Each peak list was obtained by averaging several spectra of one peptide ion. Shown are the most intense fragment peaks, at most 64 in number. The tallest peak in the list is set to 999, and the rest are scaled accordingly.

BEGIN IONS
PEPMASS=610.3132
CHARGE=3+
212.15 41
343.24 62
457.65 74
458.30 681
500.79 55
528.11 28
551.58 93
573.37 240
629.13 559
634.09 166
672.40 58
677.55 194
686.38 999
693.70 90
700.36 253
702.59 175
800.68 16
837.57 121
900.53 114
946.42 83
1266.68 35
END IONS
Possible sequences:
* [TMT6plex]-LDDRAEAEHHPGPR - very strong
Mods: a TMT 6/10/11-plex tag on the N-terminus; Molecular formula: C74[13C]4H122N25[15N]O25; Calculated mass: 1827.9179 Da; Matched intensity: 88%
Peak labels: y12++ = 686.38 | b2+ = 458.30 | y11++ = 629.13 | y6+ = 700.36 | b3+ = 573.37 | y12-H2O++ = 677.55 | b10++ = 702.59 | b9++ = 634.09 | y8+ = 900.53 | b10-H2O++ or b10-NH3++ = 693.70 | b1+ = 343.24 | b7++ = 500.79 | b9+ = 1266.68 | b5+ = 800.68

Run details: This one is from Zea mays. Fragment ions were generated by CID. The fragment scans are low resolution (about ±0.5 m/z).